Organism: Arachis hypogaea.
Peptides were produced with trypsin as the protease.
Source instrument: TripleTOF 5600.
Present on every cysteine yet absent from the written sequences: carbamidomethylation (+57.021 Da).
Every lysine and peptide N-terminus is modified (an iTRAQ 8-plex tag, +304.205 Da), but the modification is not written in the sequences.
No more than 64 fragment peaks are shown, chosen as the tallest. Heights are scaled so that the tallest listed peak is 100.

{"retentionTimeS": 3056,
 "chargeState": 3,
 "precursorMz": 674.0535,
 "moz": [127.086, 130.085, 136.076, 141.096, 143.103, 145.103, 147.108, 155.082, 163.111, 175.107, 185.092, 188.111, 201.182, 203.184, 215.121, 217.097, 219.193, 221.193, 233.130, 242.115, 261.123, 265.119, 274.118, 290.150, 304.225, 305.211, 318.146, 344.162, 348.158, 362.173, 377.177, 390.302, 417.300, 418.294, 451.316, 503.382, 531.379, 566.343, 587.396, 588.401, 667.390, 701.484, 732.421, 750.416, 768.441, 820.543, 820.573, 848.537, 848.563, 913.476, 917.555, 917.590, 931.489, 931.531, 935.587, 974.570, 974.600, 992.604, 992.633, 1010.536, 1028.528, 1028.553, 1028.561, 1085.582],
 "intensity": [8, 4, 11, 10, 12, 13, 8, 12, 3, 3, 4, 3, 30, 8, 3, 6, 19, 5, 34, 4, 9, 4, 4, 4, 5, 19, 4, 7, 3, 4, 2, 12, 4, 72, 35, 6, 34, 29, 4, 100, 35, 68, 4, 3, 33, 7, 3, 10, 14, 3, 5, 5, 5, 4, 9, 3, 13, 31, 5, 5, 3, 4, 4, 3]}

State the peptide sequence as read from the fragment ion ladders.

With m/z 674.0535 and charge 3+, the precursor has a neutral mass of 2019.139 Da.

y ladder as read from the C-terminus, with water plus a proton (19.018) as the base:
y1 451.316: +432.298 = K(+304.21)
y2 566.343: +115.027 = D
y3 667.390: +101.047 = T
y4 768.441: +101.051 = T
y6 1028.553: +260.112 = possibly L/I + M(+15.99), or P + Y (order not shown)
y7 1085.582: +57.029 = G
From the final y ion to the full peptide (MH+): 934.56 = an unassigned stretch

b series, N-terminal residue first, counted from a proton (1.007):
b1 418.294: +417.287 = L/I with the terminal +304.21
b2 531.379: +113.085 = L/I
b3 588.401: +57.022 = G
b4 701.484: +113.083 = L/I
b6 935.587: +234.103 = possibly A + Y, or F + S, or H + P (order not shown)
b7 992.604: +57.017 = G

Together the steps give LLGL{234.103}G{260.112}TTDK, with each open stretch written as its mass. L = Leu or Ile.

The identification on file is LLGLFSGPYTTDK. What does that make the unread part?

Gap 234.103 -> FS (234.100)
Gap 260.112 -> PY (260.116)
Whole peptide: calculated 2019.150 Da, measured 2019.139.

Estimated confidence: confident
What each peak is:
int(GP-CO): 127.086
imm. Y: 136.076
int(GP): 155.082
int(PY-CO): 233.130
int(SGP): 242.115
int(PY): 261.123
int(YT): 265.119
cleaved tag: 305.211
int(GPY): 318.146
a1: 390.302
b1: 418.294
y1: 451.316
a2: 503.382
b2: 531.379
y2: 566.343
b3: 588.401
y3: 667.390
b4: 701.484
y4: 768.441
b6: 935.587
b7-H2O: 974.600
b7: 992.604
y6-H2O: 1010.536
y6: 1028.553
y7: 1085.582